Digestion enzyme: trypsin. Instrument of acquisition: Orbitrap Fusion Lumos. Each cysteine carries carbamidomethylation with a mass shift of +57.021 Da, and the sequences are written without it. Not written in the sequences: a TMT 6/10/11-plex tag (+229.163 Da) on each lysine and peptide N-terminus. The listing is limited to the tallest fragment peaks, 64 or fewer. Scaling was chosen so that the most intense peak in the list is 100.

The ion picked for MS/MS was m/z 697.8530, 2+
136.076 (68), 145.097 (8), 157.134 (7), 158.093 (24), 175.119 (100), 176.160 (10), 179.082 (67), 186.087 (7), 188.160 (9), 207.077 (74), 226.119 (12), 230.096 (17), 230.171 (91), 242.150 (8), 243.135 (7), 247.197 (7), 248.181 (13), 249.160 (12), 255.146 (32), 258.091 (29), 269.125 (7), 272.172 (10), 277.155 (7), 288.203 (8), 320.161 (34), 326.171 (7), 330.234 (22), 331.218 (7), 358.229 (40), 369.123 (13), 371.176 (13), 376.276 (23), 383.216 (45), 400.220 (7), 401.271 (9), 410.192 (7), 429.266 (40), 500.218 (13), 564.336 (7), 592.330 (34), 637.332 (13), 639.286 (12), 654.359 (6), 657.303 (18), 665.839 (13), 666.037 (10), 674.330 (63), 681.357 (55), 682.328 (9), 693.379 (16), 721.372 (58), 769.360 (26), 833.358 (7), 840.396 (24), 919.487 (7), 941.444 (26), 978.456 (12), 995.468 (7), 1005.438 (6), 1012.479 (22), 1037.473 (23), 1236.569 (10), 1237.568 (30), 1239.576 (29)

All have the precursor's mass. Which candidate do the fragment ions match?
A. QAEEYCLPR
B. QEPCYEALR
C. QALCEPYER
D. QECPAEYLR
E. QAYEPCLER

The answer is E. How many b and y ions does each candidate match? 5 for A, 5 for B, 4 for C, 5 for D and 8 for E.

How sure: very strong
Fragment annotation:
175.119  y1
230.171  cleaved tag
136.076  imm(Y)
674.330  y5
721.372  b4
429.266  b2
358.229  b1
592.330  b3
158.093  y1-17
1037.473  y8
330.234  a1
657.303  y5-17
693.379  a4
500.218  int(EPCL)
371.176  int(PCL)
978.456  b6
401.271  a2
400.220  y3-17
564.336  a3